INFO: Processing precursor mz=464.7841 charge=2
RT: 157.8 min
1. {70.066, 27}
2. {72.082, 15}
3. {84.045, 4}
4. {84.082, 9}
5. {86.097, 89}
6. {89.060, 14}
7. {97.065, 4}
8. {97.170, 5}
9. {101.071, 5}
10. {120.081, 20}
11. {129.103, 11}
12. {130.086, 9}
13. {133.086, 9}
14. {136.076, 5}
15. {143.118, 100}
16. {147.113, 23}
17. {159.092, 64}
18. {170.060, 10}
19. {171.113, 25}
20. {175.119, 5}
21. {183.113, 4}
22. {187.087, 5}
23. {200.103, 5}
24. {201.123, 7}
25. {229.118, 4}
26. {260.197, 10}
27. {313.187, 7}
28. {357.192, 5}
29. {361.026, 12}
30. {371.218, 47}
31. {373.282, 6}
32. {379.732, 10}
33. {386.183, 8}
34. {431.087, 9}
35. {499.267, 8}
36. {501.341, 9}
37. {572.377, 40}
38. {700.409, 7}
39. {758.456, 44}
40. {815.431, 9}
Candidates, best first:
  GLWAQLIK (confidence 99%)
PTMs: none
Molecular formula: C45H73N11O10
Calculated mass: 927.5542 Da
Matched intensity: 76%
Neutral mass: 927.554 Da
Marked peaks: 84.05 (immonium Q-17); 84.08 (immonium K-17); 86.10 (immonium L/I); 101.07 (immonium Q); 129.10 (y1-18); 130.09 (y1-17); 143.12 (a2); 147.11 (y1); 159.09 (immonium W); 171.11 (b2); 200.10 (internal AQ); 260.20 (y2); 313.19 (internal AQL); 357.19 (b3); 371.22 (y6-17^2); 373.28 (y3); 379.73 (y6^2); 386.18 (internal WAQ); 499.27 (internal LWAQ); 501.34 (y4); 572.38 (y5); 758.46 (y6)

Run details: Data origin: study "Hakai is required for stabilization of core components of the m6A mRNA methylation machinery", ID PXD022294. The sample was taken from Drosophila melanogaster. The sample: strain: S2R+; material: cells; genotype: control knockdown (lacZ dsRNA). The proteins had been digested by trypsin. For these measurements the instrument was Q Exactive Plus and fragmentation was done by HCD.